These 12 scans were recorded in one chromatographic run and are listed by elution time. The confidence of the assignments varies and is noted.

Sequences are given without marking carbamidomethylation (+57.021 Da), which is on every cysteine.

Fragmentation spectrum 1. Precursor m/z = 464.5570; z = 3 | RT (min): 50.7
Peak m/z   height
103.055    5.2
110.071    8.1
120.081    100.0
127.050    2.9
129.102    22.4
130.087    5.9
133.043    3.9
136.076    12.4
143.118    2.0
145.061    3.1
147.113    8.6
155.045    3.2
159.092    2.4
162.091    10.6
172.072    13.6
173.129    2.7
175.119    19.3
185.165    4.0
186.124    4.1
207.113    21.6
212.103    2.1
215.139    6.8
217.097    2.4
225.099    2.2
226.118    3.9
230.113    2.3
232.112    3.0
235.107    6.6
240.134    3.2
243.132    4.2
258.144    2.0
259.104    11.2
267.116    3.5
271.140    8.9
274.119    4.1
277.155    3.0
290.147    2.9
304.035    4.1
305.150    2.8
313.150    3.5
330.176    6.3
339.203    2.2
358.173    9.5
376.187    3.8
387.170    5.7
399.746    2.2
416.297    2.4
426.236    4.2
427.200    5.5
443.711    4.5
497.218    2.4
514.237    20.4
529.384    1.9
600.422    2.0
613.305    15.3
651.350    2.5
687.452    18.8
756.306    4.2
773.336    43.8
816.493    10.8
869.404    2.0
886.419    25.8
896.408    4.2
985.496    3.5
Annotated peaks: 120.08 imm(F), 773.34 y6+, 886.42 y7+, 207.11 a2+, 514.24 y4+, 175.12 y1+, 613.31 y5+, 172.07 int GN, 259.10 int SGN, 358.17 int SGNV, 271.14 int GNV, 110.07 imm(H), 235.11 b2+, 387.17 y6++, 427.20 y3+, 443.71 y7++, 756.31 y6-NH3+, 274.12 b3-H2O+, 133.04 imm(C(cam)), 985.50 y8+, 145.06 int SG, 290.15 y2+, 127.05 int SG-H2O, 217.10 b2-H2O+, 225.10 int SH, 869.40 y7-NH3+
Suggested sequence: FSGNVICVSHDR via the M+1 peak (0.99)

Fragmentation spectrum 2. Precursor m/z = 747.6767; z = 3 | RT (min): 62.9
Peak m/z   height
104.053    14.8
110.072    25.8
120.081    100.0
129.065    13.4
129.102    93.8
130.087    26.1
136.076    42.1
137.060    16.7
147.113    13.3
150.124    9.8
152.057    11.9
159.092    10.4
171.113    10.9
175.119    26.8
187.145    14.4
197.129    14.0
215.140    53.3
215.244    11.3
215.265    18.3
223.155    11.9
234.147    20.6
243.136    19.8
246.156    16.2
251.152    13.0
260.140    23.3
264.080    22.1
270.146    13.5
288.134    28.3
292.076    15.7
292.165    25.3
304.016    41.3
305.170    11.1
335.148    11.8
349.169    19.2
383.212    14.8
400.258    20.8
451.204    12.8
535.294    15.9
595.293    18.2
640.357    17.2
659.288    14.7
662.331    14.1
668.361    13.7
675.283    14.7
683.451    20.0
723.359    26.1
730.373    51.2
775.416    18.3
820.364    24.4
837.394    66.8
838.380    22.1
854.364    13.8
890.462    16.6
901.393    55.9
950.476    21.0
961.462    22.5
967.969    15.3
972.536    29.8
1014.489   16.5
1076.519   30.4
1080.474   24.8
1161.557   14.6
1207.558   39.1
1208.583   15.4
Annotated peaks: 120.08 imm(F), 837.39 y7-CH4SO+, 901.39 y7+, 215.14 a2+, 136.08 imm(Y), 175.12 y1+, 723.36 y6-CH4SO+, 110.07 imm(H), 1080.47 b9+, 950.48 y8-CH4SO+, 243.14 b2+, 595.29 y5-CH4SO+, 1014.49 y8+, 246.16 y2+, 104.05 imm(M), 383.21 y3+, 659.29 y5+, 1161.56 y9+, 854.36 y14++, 451.20 y7++
Suggested sequence: EIYKNN(+0.98)EGMFINQEM(+15.99)HAR (0.35); EIYKN(+0.98)NEGMFINQEM(+15.99)HAR (0.35)

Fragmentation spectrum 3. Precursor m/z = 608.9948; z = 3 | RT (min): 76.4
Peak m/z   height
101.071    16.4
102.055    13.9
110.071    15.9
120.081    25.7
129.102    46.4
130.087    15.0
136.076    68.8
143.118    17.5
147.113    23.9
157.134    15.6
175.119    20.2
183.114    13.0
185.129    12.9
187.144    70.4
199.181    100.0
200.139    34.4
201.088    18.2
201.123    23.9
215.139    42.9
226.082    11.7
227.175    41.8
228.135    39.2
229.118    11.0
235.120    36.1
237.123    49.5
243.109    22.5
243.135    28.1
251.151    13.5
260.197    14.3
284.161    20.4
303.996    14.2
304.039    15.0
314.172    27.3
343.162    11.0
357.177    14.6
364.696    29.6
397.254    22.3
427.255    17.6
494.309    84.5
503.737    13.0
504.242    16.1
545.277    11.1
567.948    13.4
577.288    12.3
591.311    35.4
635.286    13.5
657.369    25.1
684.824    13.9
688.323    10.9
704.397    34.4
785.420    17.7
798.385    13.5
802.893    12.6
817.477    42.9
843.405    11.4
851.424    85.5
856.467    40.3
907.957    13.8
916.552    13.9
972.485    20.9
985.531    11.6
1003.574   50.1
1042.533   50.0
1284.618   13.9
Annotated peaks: 199.18 a2+, 494.31 y4+, 136.08 imm(Y), 1042.53 y9+, 129.10 y1-H2O+, 227.18 b2+, 856.47 y7+, 314.17 int LEA, 657.37 y5+, 147.11 y1+, 397.25 y3+, 785.42 y6+, 427.26 b4+, 101.07 imm(Q), 110.07 imm(H), 130.09 y1-NH3+, 260.20 y2+, 102.06 imm(E), 1284.62 y11+, 577.29 y10-NH3++
Suggested sequence: ILEAINQGEAQYPHIK via the M+1 peak (0.99)

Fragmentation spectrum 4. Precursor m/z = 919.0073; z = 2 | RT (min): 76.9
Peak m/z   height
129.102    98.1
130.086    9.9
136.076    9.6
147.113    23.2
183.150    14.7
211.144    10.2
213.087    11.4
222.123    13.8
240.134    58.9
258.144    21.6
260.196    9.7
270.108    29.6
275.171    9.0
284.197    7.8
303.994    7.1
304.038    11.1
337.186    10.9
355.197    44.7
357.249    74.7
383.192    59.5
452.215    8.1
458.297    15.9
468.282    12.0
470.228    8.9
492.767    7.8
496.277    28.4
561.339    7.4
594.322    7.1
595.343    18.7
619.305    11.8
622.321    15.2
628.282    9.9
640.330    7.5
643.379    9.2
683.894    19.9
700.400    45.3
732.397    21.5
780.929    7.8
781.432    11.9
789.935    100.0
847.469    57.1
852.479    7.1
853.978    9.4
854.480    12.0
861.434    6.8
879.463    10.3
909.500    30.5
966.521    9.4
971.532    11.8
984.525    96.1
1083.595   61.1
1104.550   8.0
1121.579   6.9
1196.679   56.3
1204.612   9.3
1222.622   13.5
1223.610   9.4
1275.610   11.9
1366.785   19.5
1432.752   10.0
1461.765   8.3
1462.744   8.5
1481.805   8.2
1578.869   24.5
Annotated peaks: 789.94 y15++, 129.10 y1-H2O+, 984.53 y9+, 357.25 y3+, 1083.60 y10+, 383.19 int PDGI, 240.13 b2-H2O+, 847.47 y8+, 1196.68 y11+, 700.40 y7+, 355.20 b3+, 909.50 parent-H2O++, 270.11 int PDG, 496.28 int PDGII, 1578.87 y15+, 147.11 y1+, 258.14 b2+, 732.40 y14-H2O++, 683.89 y13++, 1366.79 y13+, 595.34 int PDGIIV, 458.30 y4+, 622.32 b6-H2O+, 183.15 int PL-CO, 854.48 y16++ 13C, 781.43 y15-H2O++ 13C, 971.53 b9-H2O+, 213.09 int PD, 337.19 b3-H2O+, 211.14 int PL, 130.09 y1-NH3+, 260.20 y2+, 853.98 y16++, 966.52 y9-H2O+, 643.38 y6+, 470.23 b4+, 1462.74 b14-NH3+, 1481.81 y14+, 452.22 b4-H2O+, 492.77 y9++, 780.93 y15-H2O++, 284.20 int GII, 640.33 b6+, 852.48 b8+
Suggested sequence: EKPDGIIVHFGGQTPLK via the M+1 peak (0.99)

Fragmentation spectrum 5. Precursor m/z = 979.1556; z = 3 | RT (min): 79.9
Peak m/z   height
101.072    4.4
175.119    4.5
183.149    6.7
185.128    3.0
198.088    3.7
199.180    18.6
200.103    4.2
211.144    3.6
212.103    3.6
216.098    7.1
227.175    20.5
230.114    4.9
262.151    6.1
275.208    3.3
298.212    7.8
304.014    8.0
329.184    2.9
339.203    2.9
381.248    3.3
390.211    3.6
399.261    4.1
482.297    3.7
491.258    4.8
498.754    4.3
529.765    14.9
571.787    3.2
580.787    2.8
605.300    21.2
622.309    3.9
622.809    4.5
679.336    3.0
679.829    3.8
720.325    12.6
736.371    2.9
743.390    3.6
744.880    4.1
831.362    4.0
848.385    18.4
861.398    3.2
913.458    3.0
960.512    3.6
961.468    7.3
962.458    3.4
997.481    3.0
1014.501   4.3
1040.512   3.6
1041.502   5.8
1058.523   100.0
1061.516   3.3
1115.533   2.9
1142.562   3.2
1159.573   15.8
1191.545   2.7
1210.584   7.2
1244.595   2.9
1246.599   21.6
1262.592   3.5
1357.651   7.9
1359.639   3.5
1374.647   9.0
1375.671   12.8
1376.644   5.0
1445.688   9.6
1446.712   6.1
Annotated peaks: 1058.52 y9+, 1246.60 y11+, 605.30 y5+, 227.18 b2+, 199.18 a2+, 848.39 y7+, 1159.57 y10+, 529.77 y9++, 1375.67 b13+, 720.33 y6+, 1445.69 y13+, 1374.65 y12+, 1357.65 b13-H2O+, 298.21 b3+, 961.47 y8+, 216.10 int TN, 183.15 int PL-CO, 262.15 y2+, 1041.50 y9-NH3+, 230.11 int TQ, 491.26 y4+, 175.12 y1+, 101.07 imm(Q), 1014.50 b10-H2O+, 200.10 int AQ, 399.26 b4+, 831.36 y7-NH3+, 198.09 int TN-H2O, 482.30 b5-H2O+, 743.39 b7+, 390.21 y3+, 1040.51 y9-H2O+, 211.14 int PL, 212.10 int TQ-H2O, 381.25 b4-H2O+, 1142.56 b11-H2O+, 185.13 int LA, 913.46 b9-H2O+, 1244.60 b12-NH3+, 339.20 int PLQ, 329.18 int TNL
Suggested sequence: ILATTQDSTTQTNLAQSTPLQDNTQSR via the M+2 peak (0.99)

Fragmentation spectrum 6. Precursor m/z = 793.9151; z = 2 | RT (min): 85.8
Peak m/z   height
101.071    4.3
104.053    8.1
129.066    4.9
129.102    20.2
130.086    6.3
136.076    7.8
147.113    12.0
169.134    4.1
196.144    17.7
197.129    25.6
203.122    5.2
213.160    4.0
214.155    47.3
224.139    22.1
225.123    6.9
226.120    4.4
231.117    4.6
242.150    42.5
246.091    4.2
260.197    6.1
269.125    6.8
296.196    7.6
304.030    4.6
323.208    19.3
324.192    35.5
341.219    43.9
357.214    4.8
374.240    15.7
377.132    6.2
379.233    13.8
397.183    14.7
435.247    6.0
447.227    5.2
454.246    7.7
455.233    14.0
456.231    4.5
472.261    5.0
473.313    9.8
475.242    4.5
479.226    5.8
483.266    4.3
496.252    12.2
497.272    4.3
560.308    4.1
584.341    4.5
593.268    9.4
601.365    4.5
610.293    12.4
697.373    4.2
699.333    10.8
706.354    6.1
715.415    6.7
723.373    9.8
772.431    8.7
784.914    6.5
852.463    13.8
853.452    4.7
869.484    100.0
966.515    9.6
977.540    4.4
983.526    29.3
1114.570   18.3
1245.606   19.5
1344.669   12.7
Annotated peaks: 869.48 y8+, 214.16 a2+, 341.22 b3+, 242.15 b2+, 324.19 b3-NH3+, 983.53 y9+, 224.14 b2-H2O+, 129.10 y1-H2O+, 1245.61 y11+, 323.21 b3-H2O+, 1114.57 y10+, 374.24 y3+, 397.18 int PGNQ, 455.23 b4-NH3+, 852.46 y8-NH3+, 1344.67 y12+, 610.29 int PGNQVN, 496.25 int PGNQV, 147.11 y1+, 699.33 b6-H2O+, 473.31 y4+, 772.43 y7+, 104.05 imm(M), 454.25 b4-H2O+, 225.12 b2-NH3+, 269.13 int NPG, 715.42 y6+, 130.09 y1-NH3+, 377.13 int MMN, 260.20 y2+, 435.25 y8++, 203.12 int VM-CO, 472.26 b4+, 357.21 y3-NH3+, 231.12 int VM, 601.37 y5+, 475.24 int LVMM, 584.34 y5-NH3+, 101.07 a1+, 246.09 int MN, 213.16 int LV
Suggested sequence: QLVMMNPGNQVNLK via the M+1 peak (0.99)

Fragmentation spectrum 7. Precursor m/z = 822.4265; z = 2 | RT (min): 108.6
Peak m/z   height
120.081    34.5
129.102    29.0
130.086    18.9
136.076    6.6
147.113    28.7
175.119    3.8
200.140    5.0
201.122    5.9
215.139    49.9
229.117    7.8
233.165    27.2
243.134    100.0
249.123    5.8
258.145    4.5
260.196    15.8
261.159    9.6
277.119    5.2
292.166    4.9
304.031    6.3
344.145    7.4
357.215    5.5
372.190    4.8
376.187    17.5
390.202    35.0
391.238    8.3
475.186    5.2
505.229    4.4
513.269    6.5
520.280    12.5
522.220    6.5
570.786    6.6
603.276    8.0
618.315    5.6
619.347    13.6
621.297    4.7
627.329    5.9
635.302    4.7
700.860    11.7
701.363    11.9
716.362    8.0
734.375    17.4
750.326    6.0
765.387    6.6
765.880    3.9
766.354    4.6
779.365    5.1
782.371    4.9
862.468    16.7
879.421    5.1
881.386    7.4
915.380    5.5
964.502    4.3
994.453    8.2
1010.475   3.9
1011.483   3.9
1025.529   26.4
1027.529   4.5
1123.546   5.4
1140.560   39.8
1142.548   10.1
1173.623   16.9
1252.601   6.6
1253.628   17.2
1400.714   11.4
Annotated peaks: 243.13 b2+, 215.14 a2+, 1140.56 y9+, 390.20 b3+, 120.08 imm(F), 129.10 y1-H2O+, 147.11 y1+, 233.17 int FI-CO, 1025.53 y8+, 130.09 y1-NH3+, 376.19 int FID, 734.38 y6+, 862.47 y7+, 260.20 y2+, 619.35 y5+, 520.28 y4+, 701.36 y11++ 13C, 700.86 y11++, 1400.71 y11+, 261.16 int FI, 391.24 y3+, 716.36 y6-H2O+, 229.12 int ID, 344.15 int DVE, 1252.60 b10+, 136.08 imm(Y), 570.79 y9++, 765.39 y12++, 522.22 int DYKD, 513.27 y8++, 627.33 y10++, 201.12 int ID-CO, 249.12 int EF-CO, 618.32 b5+, 475.19 int DVEM, 277.12 int EF, 292.17 int YK, 372.19 b3-H2O+, 505.23 int EFID
Suggested sequence: LEFIDYKDVEMLK via the M+1 peak (0.99)

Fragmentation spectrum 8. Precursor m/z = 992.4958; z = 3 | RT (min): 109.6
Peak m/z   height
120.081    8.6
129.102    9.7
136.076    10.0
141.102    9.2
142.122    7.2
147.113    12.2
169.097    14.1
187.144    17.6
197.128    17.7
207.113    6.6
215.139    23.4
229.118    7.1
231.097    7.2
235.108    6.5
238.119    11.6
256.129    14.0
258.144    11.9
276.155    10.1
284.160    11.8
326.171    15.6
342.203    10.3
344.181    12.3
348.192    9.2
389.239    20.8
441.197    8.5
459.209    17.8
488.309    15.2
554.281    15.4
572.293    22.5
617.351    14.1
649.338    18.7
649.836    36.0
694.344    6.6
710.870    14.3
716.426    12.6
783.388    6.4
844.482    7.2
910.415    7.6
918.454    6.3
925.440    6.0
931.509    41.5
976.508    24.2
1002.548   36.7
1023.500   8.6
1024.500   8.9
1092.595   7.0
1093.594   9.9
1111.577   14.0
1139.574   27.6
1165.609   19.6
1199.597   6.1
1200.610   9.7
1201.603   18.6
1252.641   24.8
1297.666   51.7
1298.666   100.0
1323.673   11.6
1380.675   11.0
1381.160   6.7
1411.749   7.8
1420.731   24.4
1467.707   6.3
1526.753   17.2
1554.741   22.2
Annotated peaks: 931.51 y8+, 1002.55 y9+, 1139.57 b9+, 1252.64 y11+, 1420.73 y13+, 976.51 b8+, 215.14 b2+, 1554.74 b14+, 389.24 y3+, 1165.61 y10+, 197.13 b2-H2O+, 187.14 a2+, 1526.75 a14+, 488.31 y4+, 710.87 y13++, 169.10 int PA, 617.35 y5+, 256.13 int SPA, 1111.58 a9+, 147.11 y1+, 258.14 y2-H2O+, 284.16 b3-H2O+, 1323.67 y12+, 238.12 int SPA-H2O, 1380.68 b12+, 342.20 int EVL, 276.16 y2+, 136.08 imm(Y), 129.10 y1-H2O+, 141.10 int PA-CO, 120.08 imm(F), 844.48 y7+, 229.12 int VE, 207.11 int SF-CO, 235.11 int SF, 918.45 y18++, 1467.71 b13+
Suggested sequence: LTSFELERYPGSSSPASYASQVEVLEK via the M+1 peak (0.99)

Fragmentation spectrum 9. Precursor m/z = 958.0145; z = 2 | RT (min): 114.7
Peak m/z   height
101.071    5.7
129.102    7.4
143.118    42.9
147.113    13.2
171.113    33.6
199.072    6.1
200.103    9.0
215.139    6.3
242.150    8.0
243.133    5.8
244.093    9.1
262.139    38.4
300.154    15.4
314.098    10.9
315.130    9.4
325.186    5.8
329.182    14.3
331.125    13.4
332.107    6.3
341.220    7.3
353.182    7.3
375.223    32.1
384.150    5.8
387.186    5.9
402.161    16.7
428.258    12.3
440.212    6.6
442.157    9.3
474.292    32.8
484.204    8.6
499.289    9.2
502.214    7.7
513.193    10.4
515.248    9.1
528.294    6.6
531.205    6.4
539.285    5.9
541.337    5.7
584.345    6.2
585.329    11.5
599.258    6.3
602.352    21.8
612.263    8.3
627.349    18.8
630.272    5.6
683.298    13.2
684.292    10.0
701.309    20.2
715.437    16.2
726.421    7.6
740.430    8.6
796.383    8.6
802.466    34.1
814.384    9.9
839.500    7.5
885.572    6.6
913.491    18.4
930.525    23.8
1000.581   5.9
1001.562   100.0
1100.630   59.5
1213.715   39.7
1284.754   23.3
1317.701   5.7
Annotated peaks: 1001.56 y9+, 1100.63 y10+, 143.12 a2+, 1213.72 y11+, 262.14 y2+, 802.47 y7+, 171.11 b2+, 474.29 y4+, 375.22 y3+, 930.53 y8+, 1284.75 y12+, 602.35 y5+, 701.31 b7+, 913.49 y8-NH3+, 402.16 int SDQA, 715.44 y6+, 300.15 b3+, 329.18 int QSL, 331.13 int SDQ, 683.30 b7-H2O+, 147.11 y1+, 585.33 y5-NH3+, 314.10 int ESD-H2O, 315.13 int DQA, 244.09 int DQ, 200.10 int QA, 484.20 b5-H2O+, 796.38 b8-H2O+, 612.26 b6-H2O+, 242.15 int LQ, 502.21 b5+, 129.10 y1-H2O+, 341.22 int LQV, 215.14 int LE-CO, 332.11 int ESD, 584.35 y5-H2O+, 387.19 b4+, 243.13 int LE, 101.07 imm(Q), 630.27 b6+
Suggested sequence: GLESDQALVAQSLQVIDK via the M+1 peak (0.99)

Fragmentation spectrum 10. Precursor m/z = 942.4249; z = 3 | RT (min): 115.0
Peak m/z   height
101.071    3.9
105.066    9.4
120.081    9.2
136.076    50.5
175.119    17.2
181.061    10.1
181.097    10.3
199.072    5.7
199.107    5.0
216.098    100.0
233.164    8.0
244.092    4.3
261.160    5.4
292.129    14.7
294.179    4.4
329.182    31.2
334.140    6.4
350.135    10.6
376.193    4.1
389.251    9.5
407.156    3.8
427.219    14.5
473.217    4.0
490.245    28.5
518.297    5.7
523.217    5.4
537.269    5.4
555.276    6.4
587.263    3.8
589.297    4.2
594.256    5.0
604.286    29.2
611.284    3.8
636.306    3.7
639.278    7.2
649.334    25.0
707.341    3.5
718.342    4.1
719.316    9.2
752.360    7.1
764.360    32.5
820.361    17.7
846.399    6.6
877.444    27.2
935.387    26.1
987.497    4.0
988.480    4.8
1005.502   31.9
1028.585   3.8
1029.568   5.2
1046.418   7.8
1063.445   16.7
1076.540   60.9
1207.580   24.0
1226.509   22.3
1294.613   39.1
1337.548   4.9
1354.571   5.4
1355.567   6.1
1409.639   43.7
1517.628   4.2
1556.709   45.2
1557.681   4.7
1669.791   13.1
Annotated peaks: 136.08 imm(Y), 604.29 y5+, 490.25 y4+, 935.39 y8+, 1226.51 y10+, 820.36 y7+, 175.12 y1+, 1063.45 y9+, 292.13 int AYG, 427.22 int PTLD, 350.14 int YGE, 120.08 imm(F), 719.32 y6+, 1046.42 y9-NH3+, 639.28 b6+, 752.36 b7+, 334.14 int GEF, 555.28 int PTLDGA, 1355.57 y11+ 13C, 1354.57 y11+, 523.22 y9-H2O++, 1337.55 y11-NH3+, 244.09 int DGA, 1517.63 y12+, 473.22 y4-NH3+, 101.07 imm(Q), 611.28 a6+, 407.16 int YQD, 587.26 y5-NH3+
Suggested sequence: AAYGEFLPTLDGAYQYQDTDNPSMR via the M+2 peak (0.99)

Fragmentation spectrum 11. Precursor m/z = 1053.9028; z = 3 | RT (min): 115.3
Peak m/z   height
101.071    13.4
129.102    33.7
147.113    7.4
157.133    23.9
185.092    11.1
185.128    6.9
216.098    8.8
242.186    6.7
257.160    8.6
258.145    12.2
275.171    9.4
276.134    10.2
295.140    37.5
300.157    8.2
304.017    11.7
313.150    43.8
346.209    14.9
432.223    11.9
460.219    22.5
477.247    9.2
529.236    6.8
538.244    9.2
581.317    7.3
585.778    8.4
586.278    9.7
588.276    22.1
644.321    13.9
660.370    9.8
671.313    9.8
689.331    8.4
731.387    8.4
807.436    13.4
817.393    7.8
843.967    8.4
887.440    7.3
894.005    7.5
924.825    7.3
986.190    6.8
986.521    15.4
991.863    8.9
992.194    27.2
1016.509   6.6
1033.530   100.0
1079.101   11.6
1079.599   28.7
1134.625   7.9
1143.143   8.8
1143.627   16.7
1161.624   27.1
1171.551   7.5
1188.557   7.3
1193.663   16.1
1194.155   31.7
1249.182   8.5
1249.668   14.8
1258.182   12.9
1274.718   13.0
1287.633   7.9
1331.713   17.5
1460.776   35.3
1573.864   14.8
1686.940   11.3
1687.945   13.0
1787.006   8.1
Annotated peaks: 1033.53 y10+, 313.15 int PSQ, 295.14 int PSQ-H2O, 1460.78 y14+, 129.10 y1-H2O+, 1194.16 y23++, 1079.60 y21++, 992.19 y28+++, 1161.62 y11+, 157.13 a2+, 460.22 int PSQF, 588.28 int PSQFQ, 1331.71 y25++, 1143.63 y22++, 346.21 y3+, 1249.67 y24-NH3++, 1573.86 y15+, 101.07 imm(Q), 807.44 y8+, 1687.95 y16+ 13C, 1274.72 y12+, 1258.18 y24++, 258.15 y2-NH3+, 1686.94 y16+, 185.09 int PS, 276.13 int QF, 660.37 y7+, 275.17 y2+, 216.10 int SQ, 257.16 y2-H2O+, 1249.18 y24-H2O++, 843.97 y16++, 300.16 int LGE, 1134.63 y22-H2O++, 147.11 y1+, 581.32 y11++, 185.13 b2+, 242.19 int IK, 1016.51 y10-NH3+
Suggested sequence: AIPSQFQTQGN(+0.98)SIVLLGEIKPEFGGSLAQK via the M+1 peak (0.35); AIPSQFQTQGNSIVLLGEIKPEFGGSLAQK via the M+2 peak (0.30); AIPSQFQTQ(+0.98)GNSIVLLGEIKPEFGGSLAQK via the M+1 peak (0.15); AIPSQFQ(+0.98)TQGNSIVLLGEIKPEFGGSLAQK via the M+1 peak (0.10)
The extra dalton could be deamidation or an isotope peak.

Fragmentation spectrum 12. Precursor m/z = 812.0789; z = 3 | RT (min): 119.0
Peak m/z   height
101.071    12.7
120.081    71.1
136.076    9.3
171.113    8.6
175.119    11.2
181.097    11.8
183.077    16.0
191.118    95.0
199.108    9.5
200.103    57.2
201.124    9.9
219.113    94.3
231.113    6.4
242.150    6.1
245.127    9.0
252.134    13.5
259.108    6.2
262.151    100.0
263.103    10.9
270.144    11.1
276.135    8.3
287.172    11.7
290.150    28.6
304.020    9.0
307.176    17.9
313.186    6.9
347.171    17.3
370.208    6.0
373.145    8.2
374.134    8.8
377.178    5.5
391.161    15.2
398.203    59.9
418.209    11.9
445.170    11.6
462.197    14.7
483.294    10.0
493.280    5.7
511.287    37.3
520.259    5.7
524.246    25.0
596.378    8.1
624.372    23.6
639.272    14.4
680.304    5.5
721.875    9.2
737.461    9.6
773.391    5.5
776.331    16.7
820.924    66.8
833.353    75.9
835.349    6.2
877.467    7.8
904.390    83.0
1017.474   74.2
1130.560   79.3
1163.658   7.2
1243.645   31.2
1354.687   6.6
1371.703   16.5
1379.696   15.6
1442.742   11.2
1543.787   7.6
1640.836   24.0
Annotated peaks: 262.15 y2+, 191.12 a2+, 219.11 b2+, 904.39 y8+, 1130.56 y10+, 833.35 y7+, 1017.47 y9+, 120.08 imm(F), 820.92 y15++, 398.20 int PTAQ, 200.10 int AQ, 511.29 int PTAQI, 1243.65 y11+, 290.15 b3+, 524.25 y4+, 1640.84 y15+, 624.37 int PTAQIL, 347.17 int FAQ, 776.33 y6+, 1371.70 y12+, 391.16 int QFD, 462.20 int AQFD, 639.27 y5+, 252.13 int PTA-H2O, 101.07 imm(Q), 418.21 b4+, 181.10 int PT-H2O, 175.12 y1+, 1442.74 y13+, 270.14 int PTA, 263.10 int FD, 199.11 int PT, 721.88 y13++, 245.13 y2-NH3+, 171.11 int PT-CO, 276.14 int QF, 877.47 y16++, 1543.79 y14+, 313.19 int AQI, 242.15 int QI, 680.30 b6+, 377.18 y3+
Suggested sequence: AFAQFDIPTAQILLAGHDFDSR via the M+1 peak (0.99)

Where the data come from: The analysed material came from Helicobacter cinaedi CCUG 18818 = ATCC BAA-847. Proteome of Helicobacter cinaedi strain BAA-847 was profiled under standard culture conditions and after 24 h infection of M1-type macrophages derived from donor blood, to find proteins linked to pathogenicity and foam cell formation. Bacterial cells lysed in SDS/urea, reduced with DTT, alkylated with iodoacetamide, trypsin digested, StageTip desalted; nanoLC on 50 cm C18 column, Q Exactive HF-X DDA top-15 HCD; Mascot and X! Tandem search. Experimental condition: strain: ATCC BAA-847. Protein digestion was performed with trypsin.